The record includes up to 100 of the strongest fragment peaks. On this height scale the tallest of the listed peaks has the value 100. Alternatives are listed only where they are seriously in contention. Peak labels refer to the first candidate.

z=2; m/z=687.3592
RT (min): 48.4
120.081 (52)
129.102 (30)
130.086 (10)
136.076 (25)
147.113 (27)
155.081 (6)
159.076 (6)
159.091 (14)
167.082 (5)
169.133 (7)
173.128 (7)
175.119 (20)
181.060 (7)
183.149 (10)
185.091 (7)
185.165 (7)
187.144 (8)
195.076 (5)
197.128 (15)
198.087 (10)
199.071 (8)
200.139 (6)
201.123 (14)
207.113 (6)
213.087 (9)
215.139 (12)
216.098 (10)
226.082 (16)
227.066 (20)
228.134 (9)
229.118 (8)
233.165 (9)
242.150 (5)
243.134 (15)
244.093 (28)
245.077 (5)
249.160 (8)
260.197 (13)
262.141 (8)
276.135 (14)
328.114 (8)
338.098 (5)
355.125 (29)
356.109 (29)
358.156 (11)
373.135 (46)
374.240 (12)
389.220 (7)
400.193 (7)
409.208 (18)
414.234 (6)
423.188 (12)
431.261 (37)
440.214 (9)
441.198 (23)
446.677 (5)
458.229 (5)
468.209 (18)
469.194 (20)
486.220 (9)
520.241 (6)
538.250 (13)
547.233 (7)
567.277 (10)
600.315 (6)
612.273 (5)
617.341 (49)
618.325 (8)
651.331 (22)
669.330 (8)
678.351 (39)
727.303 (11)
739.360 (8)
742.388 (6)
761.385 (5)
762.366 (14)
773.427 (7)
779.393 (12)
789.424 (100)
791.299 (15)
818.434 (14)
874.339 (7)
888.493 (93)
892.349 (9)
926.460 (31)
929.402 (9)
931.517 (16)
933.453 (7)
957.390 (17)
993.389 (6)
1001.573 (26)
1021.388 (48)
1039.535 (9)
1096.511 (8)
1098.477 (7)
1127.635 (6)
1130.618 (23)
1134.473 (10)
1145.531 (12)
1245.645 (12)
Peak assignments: 129.102 y1-H2O, 130.086 y1-NH3, 147.113 y1, 159.091 W immonium, 173.128 VT-CO internal, 200.139 NL-CO internal, 201.123 VT internal, 215.139 EI-CO internal, 216.098 a2, 226.082 b2-H2O, 227.066 b2-NH3, 228.134 NL internal, 243.134 EI internal, 244.093 b2, 245.077 DE internal, 260.197 y2, 355.125 b3-H2O, 356.109 b3-NH3, 373.135 b3, 374.240 y3, 414.234 y4-NH3, 431.261 y4, 468.209 b4-H2O, 469.194 b4-NH3, 486.220 b4, 567.277 b5-H2O, 600.315 y5-NH3, 617.341 y5, 678.351 precursor-H2O^2, 739.360 b7-H2O, 789.424 y7, 888.493 y8, 1001.573 y9, 1096.511 b10-H2O, 1130.618 y10, 1245.645 y11
Best hit: QDEIVTAWGNLK (confident)
Precursor mass error: +3.8 ppm; Bonds covered: 10 of 11; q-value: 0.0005; Precursor neutral mass: 1372.704 Da; Residues the ladder does not order: T6-A7

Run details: The proteins were cleaved with trypsin. Instrument | Orbitrap Fusion Lumos.